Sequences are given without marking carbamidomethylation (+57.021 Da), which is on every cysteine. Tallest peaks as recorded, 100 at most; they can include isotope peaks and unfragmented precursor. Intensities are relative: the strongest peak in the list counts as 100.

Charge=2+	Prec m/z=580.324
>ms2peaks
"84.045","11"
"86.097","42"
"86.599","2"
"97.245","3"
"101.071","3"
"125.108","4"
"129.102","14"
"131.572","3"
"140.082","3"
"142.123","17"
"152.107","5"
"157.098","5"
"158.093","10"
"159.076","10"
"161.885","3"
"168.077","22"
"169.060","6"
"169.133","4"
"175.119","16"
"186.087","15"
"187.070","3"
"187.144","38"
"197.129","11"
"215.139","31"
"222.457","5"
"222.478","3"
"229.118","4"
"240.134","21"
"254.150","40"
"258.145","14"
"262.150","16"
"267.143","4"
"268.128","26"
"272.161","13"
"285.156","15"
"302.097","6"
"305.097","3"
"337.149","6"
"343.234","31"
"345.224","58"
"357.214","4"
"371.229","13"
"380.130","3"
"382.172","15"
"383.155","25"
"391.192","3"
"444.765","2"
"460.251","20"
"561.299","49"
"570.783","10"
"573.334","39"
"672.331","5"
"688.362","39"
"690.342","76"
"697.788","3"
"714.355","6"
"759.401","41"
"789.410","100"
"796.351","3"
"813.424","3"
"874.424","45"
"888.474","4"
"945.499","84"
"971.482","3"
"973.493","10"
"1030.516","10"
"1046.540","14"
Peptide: LTGVVEGLESR
How sure: 90%
Modified residues: none | Theoretical neutral mass: 1158.6245 Da | Matched intensity: 59% | Bond coverage: 9 of 10 | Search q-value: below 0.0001 | Species: Verticillium dahliae | Observed mass: 1158.633 Da
What each peak is: 175.12 y1 | 262.15 y2 | 391.19 y3 | 561.30 y5 | 690.34 y6 | 789.41 y7 | 888.47 y8 | 945.50 y9 | 1046.54 y10 | 215.14 b2 | 272.16 b3 | 371.23 b4 | 158.09 y1-NH3 | 672.33 y6-H2O | 197.13 b2-H2O | 254.15 b3-H2O | 187.14 a2 | 343.23 a4 | 129.10 int GV-CO | 157.10 int GV | 159.08 int TG | 169.06 int EG-H2O | 187.07 int EG | 229.12 int VE | 240.13 int TGV-H2O | 258.15 int TGV | 357.21 int TGVV | 84.05 immonium E-H2O | 86.10 immonium L/I

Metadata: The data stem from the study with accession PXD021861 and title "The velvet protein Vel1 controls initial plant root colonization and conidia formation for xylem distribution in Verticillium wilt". Species: Verticillium dahliae JR2. Experimental condition: strain: JR2; material: mycelium; medium: potato dextrose medium; time: 72 h growth; extract: GFP-Trap affinity pull-down. Cleaved with trypsin. The data come from Q Exactive HF. Processing: isotope clusters collapsed and converted to charge 1; other peaks left as measured.